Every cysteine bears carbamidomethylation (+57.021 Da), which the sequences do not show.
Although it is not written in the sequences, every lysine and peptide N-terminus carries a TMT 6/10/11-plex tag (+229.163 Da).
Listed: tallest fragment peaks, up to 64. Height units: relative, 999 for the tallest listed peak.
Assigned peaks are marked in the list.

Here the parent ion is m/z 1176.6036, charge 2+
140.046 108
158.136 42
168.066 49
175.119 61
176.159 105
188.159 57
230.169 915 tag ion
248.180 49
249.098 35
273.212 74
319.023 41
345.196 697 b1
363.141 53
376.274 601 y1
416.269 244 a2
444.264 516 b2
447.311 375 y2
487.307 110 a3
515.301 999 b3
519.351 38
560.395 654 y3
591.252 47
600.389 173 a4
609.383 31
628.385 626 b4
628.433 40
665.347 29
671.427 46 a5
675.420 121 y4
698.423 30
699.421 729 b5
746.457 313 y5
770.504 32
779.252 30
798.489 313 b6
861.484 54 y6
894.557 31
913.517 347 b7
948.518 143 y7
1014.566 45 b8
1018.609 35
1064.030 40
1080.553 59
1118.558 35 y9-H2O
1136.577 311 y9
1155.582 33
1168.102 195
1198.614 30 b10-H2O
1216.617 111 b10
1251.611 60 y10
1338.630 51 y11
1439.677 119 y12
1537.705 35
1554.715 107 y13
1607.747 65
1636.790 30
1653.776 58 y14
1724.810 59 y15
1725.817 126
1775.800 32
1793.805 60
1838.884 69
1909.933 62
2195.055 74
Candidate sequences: {"DVALAVDTSDGMSDADLAK": 0.99}
Monoisotopic mass: 2351.1932 Da; Precursor mass error: -0.2 ppm; Share of listed intensity explained: 83%; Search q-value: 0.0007; Source protein: Uncharacterized protein (NEMVEDRAFT_v1g207973, A7S7G4); Protein's organism: Nematostella vectensis; Precursor neutral mass: 2351.193 Da; Specificity: one end was not made by the enzyme

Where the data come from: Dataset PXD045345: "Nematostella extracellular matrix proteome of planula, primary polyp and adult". Biological source: Nematostella vectensis. Conditions of this sample: material: decellularized mesoglea (extracellular matrix). Peptides were produced with trypsin as the protease. Instrument = Q Exactive.